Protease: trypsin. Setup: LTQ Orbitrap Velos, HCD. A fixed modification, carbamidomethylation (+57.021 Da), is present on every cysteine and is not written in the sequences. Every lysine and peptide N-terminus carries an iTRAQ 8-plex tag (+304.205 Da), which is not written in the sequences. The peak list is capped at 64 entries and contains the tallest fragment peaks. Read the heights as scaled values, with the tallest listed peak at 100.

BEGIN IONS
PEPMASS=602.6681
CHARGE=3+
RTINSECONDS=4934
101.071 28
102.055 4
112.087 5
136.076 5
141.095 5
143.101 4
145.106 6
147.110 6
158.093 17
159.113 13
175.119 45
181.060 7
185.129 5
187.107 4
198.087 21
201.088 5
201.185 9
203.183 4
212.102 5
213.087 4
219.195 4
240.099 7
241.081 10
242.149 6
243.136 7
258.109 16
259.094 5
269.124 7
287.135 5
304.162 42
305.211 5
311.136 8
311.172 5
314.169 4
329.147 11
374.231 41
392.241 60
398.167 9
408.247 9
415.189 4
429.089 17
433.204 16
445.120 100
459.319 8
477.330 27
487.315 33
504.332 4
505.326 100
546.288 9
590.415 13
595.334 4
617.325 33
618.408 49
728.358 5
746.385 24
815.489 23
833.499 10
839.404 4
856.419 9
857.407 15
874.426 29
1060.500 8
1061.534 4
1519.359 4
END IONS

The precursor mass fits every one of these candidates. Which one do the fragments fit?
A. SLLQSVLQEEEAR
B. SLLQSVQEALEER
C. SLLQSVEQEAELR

Candidate B.

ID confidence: very high
Fragment annotation: 101.071 is imm. Q | 102.055 is imm. E | 112.087 is imm. R-NH3 | 158.093 is y1-NH3 | 159.113 is int SV-CO | 175.119 is y1 | 185.129 is int AL | 187.107 is int SV | 201.088 is int EA | 240.099 is int QE-H2O | 241.081 is int EE-H2O | 242.149 is int LQ | 243.136 is int LE | 258.109 is int QE | 259.094 is int EE | 287.135 is y2-NH3 | 304.162 is y2 | 305.211 is whole tag | 311.136 is int QEA-H2O | 314.169 is int EAL | 329.147 is int QEA | 392.241 is b1 | 415.189 is y3-H2O | 433.204 is y3 | 477.330 is a2 | 487.315 is b2-H2O | 505.326 is b2 | 546.288 is y4 | 590.415 is a3 | 617.325 is y5 | 618.408 is b3 | 728.358 is y6-H2O | 815.489 is b5-H2O | 833.499 is b5 | 856.419 is y7-H2O | 857.407 is y7-NH3 | 874.426 is y7